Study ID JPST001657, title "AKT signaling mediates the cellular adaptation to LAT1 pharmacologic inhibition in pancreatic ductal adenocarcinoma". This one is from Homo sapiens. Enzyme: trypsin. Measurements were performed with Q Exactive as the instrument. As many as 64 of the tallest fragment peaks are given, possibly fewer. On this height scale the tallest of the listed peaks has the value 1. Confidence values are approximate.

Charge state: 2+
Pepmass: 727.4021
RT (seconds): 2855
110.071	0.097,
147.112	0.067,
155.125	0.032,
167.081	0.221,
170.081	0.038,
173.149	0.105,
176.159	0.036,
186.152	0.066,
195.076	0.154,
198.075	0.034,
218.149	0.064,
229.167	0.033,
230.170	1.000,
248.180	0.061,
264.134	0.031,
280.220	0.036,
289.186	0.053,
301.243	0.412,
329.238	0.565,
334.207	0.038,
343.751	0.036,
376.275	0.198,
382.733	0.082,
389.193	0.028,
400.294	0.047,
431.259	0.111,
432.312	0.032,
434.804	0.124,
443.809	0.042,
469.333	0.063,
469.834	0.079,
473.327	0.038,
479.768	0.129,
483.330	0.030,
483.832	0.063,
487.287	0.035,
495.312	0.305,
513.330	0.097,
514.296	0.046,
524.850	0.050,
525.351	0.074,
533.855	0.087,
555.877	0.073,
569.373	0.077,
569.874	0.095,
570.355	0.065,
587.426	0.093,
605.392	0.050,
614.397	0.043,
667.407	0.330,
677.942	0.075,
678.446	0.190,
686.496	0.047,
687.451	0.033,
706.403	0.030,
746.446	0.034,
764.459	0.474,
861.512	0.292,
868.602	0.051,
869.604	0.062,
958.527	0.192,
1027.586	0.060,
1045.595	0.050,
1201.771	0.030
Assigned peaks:
y1: 376.275
y2: 513.330
y3: 570.355
y4: 667.407
y4^2+: 334.207
y5: 764.459
y5^2+: 382.733
y6: 861.512
y6^2+: 431.259
b1: 329.238
y8-98: 1027.586
y8-98^2+: 514.296
b3-98: 495.312
a1: 301.243
internal-PPGH: 389.193
immonium H: 110.071
cleaved tag: 230.170
Best match: (tmt)-VPS(ph)PPPGHK(tmt), probability 0.99
PTMs: a TMT 6/10/11-plex tag on the N-terminus, phosphorylation on S3 and a TMT 6/10/11-plex tag on K9
Precursor error: +0.0 ppm
Matched intensity: 57%
Protein match: DNA topoisomerase 1 (TOP1, P11387)
Observed mass: 1452.790 Da
Residues the ladder does not order: P2-S3